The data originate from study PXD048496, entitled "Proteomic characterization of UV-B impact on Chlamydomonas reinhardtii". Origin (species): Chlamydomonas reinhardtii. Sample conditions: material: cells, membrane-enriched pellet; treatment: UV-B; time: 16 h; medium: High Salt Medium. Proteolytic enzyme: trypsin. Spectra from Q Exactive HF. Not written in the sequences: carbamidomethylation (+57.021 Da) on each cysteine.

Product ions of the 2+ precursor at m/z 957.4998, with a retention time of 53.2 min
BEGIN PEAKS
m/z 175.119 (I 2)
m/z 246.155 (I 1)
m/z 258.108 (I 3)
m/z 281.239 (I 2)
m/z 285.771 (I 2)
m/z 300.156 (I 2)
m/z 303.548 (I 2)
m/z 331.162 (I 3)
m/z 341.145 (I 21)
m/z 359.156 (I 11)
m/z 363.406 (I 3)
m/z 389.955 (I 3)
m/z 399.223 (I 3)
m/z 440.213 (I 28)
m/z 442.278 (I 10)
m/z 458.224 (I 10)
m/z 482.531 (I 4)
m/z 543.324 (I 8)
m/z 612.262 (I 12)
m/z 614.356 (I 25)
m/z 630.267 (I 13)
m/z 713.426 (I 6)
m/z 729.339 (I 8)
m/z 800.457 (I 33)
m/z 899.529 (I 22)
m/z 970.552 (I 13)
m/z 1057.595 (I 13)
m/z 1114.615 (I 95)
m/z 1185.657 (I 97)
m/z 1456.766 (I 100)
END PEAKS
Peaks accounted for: {"y1": 175.119, "y2": 246.155, "b3": 258.108, "a4": 331.162, "b4-H2O": 341.145, "b4": 359.156, "b5-H2O": 440.213, "y4": 442.278, "b5": 458.224, "y5": 543.324, "b7-H2O": 612.262, "y6": 614.356, "b7": 630.267, "y7": 713.426, "b8": 729.339, "y8": 800.457, "y9": 899.529, "y10": 970.552, "y11": 1057.595, "y12": 1114.615, "y13": 1185.657, "y16": 1456.766}
Putative peptide: (fo)-TAGTVGDVAGSAVSVATPVAR (prob. 0.80)
Precursor neutral mass: 1912.985 Da